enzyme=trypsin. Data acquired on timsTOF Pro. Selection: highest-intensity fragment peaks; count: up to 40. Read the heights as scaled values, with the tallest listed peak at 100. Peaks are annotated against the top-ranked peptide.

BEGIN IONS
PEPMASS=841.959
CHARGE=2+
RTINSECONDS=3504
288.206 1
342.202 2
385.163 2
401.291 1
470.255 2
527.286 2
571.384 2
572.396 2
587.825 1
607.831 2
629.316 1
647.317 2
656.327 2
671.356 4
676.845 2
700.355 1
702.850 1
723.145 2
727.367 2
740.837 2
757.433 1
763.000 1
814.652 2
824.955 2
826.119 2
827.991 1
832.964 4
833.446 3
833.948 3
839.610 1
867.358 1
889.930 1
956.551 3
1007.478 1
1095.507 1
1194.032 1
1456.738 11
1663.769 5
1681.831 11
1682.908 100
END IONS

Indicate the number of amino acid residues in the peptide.
A total of 16 residues.

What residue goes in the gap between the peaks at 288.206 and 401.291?
Delta = 113.085; match: leucine or isoleucine (L/I) (residue mass 113.084).

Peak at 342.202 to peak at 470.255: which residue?
It works out to 128.053, which fits glutamine (Q) (residue mass 128.059).

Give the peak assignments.
288.206 is y2; 342.202 is b3; 401.291 is y3; 470.255 is b4; 527.286 is b5; 571.384 is y5; 656.327 is b6; 671.356 is y13(2+); 727.367 is b7; 832.964 is p-H2O(2+); 833.446 is p-NH3(2+); 833.948 is p-NH3(2+)+i; 956.551 is y9; 1095.507 is b11-NH3; 1456.738 is y14; 1682.908 is p

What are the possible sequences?
LLDQGEAGDNVGLLLR
Certainty: firm, 99%
Close rivals: n/a

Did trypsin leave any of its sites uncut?
It has none.

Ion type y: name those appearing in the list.
y2, y3, y5, y9, y13 and y14.

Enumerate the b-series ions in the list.
b3, b4, b5, b6 and b7.